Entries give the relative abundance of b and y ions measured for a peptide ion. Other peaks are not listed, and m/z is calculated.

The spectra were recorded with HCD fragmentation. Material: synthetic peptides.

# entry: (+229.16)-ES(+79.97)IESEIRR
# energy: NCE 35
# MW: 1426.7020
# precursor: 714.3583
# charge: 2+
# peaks
175.119 1000 (y1)
331.220 220 (y2)
359.213 430 (b1)
444.304 120 (y3)
526.211 30 (b2)
627.302 40 (b8²⁺)
660.379 110 (y5)
768.338 30 (b4)
789.421 30 (y6)
902.505 30 (y7)
$$$$

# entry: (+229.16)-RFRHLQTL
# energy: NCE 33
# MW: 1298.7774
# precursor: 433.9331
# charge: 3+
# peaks
132.102 670 (y1)
233.150 410 (y2)
267.173 40 (b2²⁺)
345.224 150 (b3²⁺)
361.208 60 (y3)
384.230 330 (y6²⁺)
413.754 210 (b4²⁺)
470.296 360 (b5²⁺)
534.325 1000 (b6²⁺)
584.849 110 (b7²⁺)
689.441 60 (b3)
$$$$

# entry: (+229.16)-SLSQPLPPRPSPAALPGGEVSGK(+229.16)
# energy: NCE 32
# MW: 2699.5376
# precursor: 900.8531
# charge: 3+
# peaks
317.202 260 (b1)
376.276 390 (y1)
430.286 170 (b2)
433.297 170 (y2)
480.272 260 (y8²⁺)
517.318 200 (b3)
520.329 300 (y3)
536.814 60 (y9²⁺)
603.364 220 (b9²⁺)
619.398 170 (y4)
645.377 530 (b4)
656.377 50 (y12²⁺)
695.406 50 (b11²⁺)
742.430 80 (b5)
743.933 40 (b12²⁺)
748.440 40 (y5)
805.462 80 (y6)
814.970 310 (b14²⁺)
826.470 50 (y15²⁺)
855.514 460 (b6)
862.483 130 (y7)
871.512 690 (b15²⁺)
874.996 70 (y16²⁺)
923.523 600 (y17²⁺)
959.536 840 (y8)
980.065 60 (y18²⁺)
1028.591 1000 (y19²⁺)
1041.581 180 (b19²⁺)
1072.620 50 (y9)
1091.115 100 (b20²⁺)
1092.621 100 (y20²⁺)
1134.631 50 (b21²⁺)
1136.137 300 (y21²⁺)
1163.142 80 (b22²⁺)
1192.679 150 (y22²⁺)
1495.832 90 (y14)
1742.016 90 (b15)
$$$$

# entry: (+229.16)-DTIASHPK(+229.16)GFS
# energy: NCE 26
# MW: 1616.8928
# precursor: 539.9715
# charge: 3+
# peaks
345.197 20 (b1)
382.729 310 (y5²⁺)
427.732 300 (b6²⁺)
446.245 20 (b2)
451.258 90 (y6²⁺)
476.258 10 (b7²⁺)
494.774 30 (y7²⁺)
530.293 40 (y8²⁺)
559.329 60 (b3)
630.366 160 (b4)
637.359 30 (y10²⁺)
667.398 60 (y4)
717.398 580 (b5)
764.450 1000 (y5)
854.457 160 (b6)
901.509 10 (y6)
$$$$

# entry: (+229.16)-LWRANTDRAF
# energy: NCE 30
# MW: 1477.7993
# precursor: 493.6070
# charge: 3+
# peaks
166.086 450 (y1)
237.123 110 (y2)
378.740 40 (b4²⁺)
393.224 520 (y3)
435.761 90 (b5²⁺)
486.285 100 (b6²⁺)
508.251 160 (y4)
529.334 240 (b2)
543.798 1000 (b7²⁺)
568.783 150 (y9²⁺)
609.299 220 (y5)
723.342 180 (y6)
794.379 210 (y7)
$$$$

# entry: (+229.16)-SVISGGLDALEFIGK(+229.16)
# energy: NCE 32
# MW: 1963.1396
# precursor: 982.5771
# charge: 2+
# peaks
317.202 250 (b1)
376.276 870 (y1)
416.271 660 (b2)
433.297 1000 (y2)
529.355 570 (b3)
546.381 320 (y3)
616.387 280 (b4)
673.408 120 (b5)
693.450 430 (y4)
822.492 200 (y5)
843.514 210 (b7)
935.576 150 (y6)
958.541 710 (b8)
1006.613 580 (y7)
1029.578 250 (b9)
1142.662 120 (b10)
1271.704 200 (b11)
1291.746 140 (y10)
1348.767 230 (y11)
1418.773 300 (b12)
1435.799 400 (y12)
1531.857 220 (b13)
1548.883 230 (y13)
$$$$

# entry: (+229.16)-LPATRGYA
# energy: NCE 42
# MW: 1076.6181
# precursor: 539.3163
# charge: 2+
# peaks
253.118 90 (y2)
310.140 20 (y3)
343.254 840 (b1)
368.193 20 (y7²⁺)
384.750 130 (b5²⁺)
413.261 20 (b6²⁺)
440.307 40 (b2)
466.241 140 (y4)
494.793 20 (b7²⁺)
511.344 320 (b3)
567.289 70 (y5)
612.392 160 (b4)
638.326 90 (y6)
735.378 1000 (y7)
$$$$

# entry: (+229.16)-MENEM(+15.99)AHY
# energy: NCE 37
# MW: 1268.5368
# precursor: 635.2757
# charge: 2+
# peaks
182.081 20 (y1)
319.140 610 (y2)
361.211 100 (b1)
390.177 60 (y3)
490.253 170 (b2)
537.213 20 (y4)
544.739 60 (b7²⁺)
604.296 310 (b3)
733.339 1000 (b4)
880.374 430 (b5)
951.411 600 (b6)
$$$$

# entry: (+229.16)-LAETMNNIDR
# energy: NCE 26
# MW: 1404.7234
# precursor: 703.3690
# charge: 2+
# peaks
175.119 1000 (y1)
290.146 40 (y2)
343.254 380 (b1)
403.230 30 (y3)
414.291 180 (b2)
517.273 30 (y4)
543.334 300 (b3)
631.316 40 (y5)
644.382 150 (b4)
762.356 70 (y6)
775.422 170 (b5)
863.404 270 (y7)
889.465 120 (b6)
992.447 200 (y8)
1003.508 190 (b7)
1063.484 550 (y9)
1231.619 860 (b9)
$$$$

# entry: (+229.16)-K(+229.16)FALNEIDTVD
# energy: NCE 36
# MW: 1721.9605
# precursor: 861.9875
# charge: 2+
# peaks
233.113 60 (y2)
516.834 320 (b5²⁺)
581.355 1000 (b6²⁺)
587.428 90 (b1)
637.897 210 (b7²⁺)
695.411 960 (b8²⁺)
734.497 50 (b2)
745.935 200 (b9²⁺)
795.469 20 (b10²⁺)
805.534 70 (b3)
918.618 50 (b4)
1032.661 60 (b5)
1161.703 100 (b6)
1274.787 20 (b7)
1389.814 40 (b8)
$$$$

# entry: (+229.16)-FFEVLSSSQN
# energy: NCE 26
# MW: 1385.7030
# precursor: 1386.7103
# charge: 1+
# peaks
653.350 490 (b3)
752.418 660 (b4)
865.502 1000 (b5)
952.534 690 (b6)
1039.566 370 (b7)
1126.598 280 (b8)
1254.657 440 (b9)
$$$$